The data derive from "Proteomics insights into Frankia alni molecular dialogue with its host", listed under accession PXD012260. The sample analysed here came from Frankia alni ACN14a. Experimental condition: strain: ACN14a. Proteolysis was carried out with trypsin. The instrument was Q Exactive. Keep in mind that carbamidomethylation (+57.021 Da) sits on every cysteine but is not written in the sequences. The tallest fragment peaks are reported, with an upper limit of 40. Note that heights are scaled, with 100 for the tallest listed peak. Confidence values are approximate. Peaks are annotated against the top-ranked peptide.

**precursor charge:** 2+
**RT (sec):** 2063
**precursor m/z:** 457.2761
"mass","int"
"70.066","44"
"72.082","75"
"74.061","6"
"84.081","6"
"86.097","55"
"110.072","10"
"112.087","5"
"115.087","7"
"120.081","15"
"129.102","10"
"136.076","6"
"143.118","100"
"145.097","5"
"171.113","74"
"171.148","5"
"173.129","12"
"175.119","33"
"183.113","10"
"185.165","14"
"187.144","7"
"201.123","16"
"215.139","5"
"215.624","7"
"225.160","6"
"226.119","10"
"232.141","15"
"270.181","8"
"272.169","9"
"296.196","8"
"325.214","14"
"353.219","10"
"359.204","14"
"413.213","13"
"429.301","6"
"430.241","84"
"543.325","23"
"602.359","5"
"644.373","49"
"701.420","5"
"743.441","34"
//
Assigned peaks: 175.119 -> y1 +R; 430.241 -> y4 +PGT; 215.624 -> y4²⁺; 543.325 -> y5 +L; 272.169 -> y5²⁺; 644.373 -> y6 +T; 743.441 -> y7 +V; 171.113 -> b2 +AV; 270.181 -> b3 +V; 413.213 -> y4-NH3; 353.219 -> b4-H2O; 143.118 -> a2; 173.129 -> VT-CO internal; 183.113 -> VT-H2O internal; 187.144 -> TL-CO internal; 201.123 -> VT internal; 215.139 -> TL internal; 70.066 -> Imm-P; 72.082 -> Imm-V; 74.061 -> Imm-T; 86.097 -> Imm-L/I; 112.087 -> Imm-R-NH3
Candidate: AVVTLPGTR (99%)
PTMs: none; Elemental formula: C40H72N12O12; Calculated mass: 912.5393 Da; Error: -1.8 ppm; Matched intensity: 81%; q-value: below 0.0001; Measured neutral mass: 912.538 Da; Order taken from the database: A1-V2, P6-T8